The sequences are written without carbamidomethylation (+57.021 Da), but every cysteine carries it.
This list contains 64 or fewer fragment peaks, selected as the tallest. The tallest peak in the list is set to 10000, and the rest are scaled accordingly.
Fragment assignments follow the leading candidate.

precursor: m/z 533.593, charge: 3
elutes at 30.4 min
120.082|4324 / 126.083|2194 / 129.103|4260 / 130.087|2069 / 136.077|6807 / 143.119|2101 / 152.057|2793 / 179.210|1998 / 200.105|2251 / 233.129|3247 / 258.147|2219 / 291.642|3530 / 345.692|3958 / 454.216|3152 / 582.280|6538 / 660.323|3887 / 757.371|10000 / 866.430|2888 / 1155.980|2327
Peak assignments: y6 757.371 | imm. Y 136.077 | b5 582.280 | y1-H2O 129.103 | y5 660.323 | b4 454.216 | y2-NH3 258.147 | y1-NH3 130.087
Sequence: CPPVQPYPPCQQK
Estimated probability: 90%
Molecular formula: C70H107N19O20S2; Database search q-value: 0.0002; Protein's organism: Homo sapiens; Residues the ladder does not order: C1-V4, P6-Y7, P9-K13

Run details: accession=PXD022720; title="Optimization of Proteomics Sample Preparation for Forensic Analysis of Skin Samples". In terms of species, the sample is from Homo sapiens. Sample details: material: epidermal skin (pooled from donors); extract: ProteaseMAX surfactant; time: 16 h trypsin digestion; digestion temperature: 37 °C. Digestion: trypsin. Spectra were acquired on Q Exactive.